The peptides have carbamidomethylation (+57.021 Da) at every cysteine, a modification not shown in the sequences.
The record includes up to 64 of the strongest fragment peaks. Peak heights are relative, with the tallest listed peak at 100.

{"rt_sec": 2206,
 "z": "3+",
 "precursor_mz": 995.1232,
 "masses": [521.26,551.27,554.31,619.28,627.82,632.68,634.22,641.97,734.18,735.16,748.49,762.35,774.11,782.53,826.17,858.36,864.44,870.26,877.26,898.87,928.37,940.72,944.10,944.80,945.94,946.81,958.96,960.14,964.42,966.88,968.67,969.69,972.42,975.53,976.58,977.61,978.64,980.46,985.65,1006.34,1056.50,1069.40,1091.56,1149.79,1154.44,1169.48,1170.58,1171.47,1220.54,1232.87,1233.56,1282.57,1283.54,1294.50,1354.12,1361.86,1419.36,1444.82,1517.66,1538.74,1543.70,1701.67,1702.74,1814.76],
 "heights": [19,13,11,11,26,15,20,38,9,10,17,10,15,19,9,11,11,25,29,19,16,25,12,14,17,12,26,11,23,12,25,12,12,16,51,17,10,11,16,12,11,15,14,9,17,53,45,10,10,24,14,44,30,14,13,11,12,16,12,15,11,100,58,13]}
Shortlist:
  IKDEYIDEYIPSPLSEDNDIIDEEE: firm
Elemental formula: C130H195N27O53
Error: +2.8 ppm
Intensity explained: 47%
Cleavages seen: 12 of 24
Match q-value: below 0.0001
Protein match: V-type ATP synthase beta chain (atpB, A0AAC9QWZ0)
Position in protein: 445-469
Residues the ladder does not order: I1-I6, P11-S12, L14-S15, E16-D17, N18-I20, D22-E23
Peak assignments:
  521.26 y4
  634.22 y5
  976.58 y8
  1220.54 y10
  1517.66 y13
  1701.67 y15
  1814.76 y16
  762.35 b6
  877.26 b7
  1006.34 b8
  1169.48 b9
  1282.57 b10
  641.97 b10(2+)
  782.53 b13(2+)
  1354.12 b23(2+)
  977.61 y8+i
  1170.58 b9+i
  1283.54 b10+i
  1702.74 y15+i

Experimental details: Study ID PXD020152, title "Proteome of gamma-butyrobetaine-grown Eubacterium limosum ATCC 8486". The sample derives from Eubacterium limosum. Sample conditions: strain: ATCC 8486; genome: CP019962.1; material: cells; treatment: gamma-butyrobetaine as growth substrate; dose: 50 mM; medium: defined anaerobic low salt medium. Digest: trypsin. Data were collected on Orbitrap Fusion. Fragments were measured at unit resolution, so match them within 0.5 m/z.